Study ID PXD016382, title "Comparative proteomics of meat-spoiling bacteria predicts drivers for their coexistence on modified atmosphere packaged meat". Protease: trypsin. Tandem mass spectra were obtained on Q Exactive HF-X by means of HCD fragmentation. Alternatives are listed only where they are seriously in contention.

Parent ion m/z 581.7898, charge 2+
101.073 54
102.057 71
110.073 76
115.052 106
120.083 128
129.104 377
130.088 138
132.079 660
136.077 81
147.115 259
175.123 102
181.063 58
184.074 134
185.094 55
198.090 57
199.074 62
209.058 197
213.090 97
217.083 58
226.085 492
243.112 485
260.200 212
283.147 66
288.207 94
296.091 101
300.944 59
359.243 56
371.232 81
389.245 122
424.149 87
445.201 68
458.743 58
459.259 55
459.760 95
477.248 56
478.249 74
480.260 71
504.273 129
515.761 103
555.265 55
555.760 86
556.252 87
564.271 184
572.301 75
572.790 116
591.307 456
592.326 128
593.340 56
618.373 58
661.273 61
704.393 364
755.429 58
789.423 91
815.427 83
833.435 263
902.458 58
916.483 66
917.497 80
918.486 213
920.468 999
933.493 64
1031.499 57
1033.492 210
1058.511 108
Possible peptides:
1. NQSELSDELK, confident
Modifications: none | Matched intensity: 54% | Backbone bonds with an ion: 8 of 9 | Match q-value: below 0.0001 | Order not shown by the fragments: N1-Q2
Identified fragments: Imm-Q at 101.07 | Imm-E at 102.06 | y1-H2O+ at 129.10 | y1-NH3+ at 130.09 | y1+ at 147.12 | int SE-H2O at 199.07 | int SE at 217.08 | b2-NH3+ at 226.09 | b2+ at 243.11 | y2+ at 260.20 | y3-H2O+ at 371.23 | y3+ at 389.25 | int ELSD at 445.20 | y4+ at 504.27 | y9-H2O++ at 515.76 | p-H2O++ at 572.79 | y5+ at 591.31 | y6+ at 704.39 | y7-H2O+ at 815.43 | y7+ at 833.44 | y8-H2O+ at 902.46 | y8+ at 920.47 | y9-NH3+ at 1031.50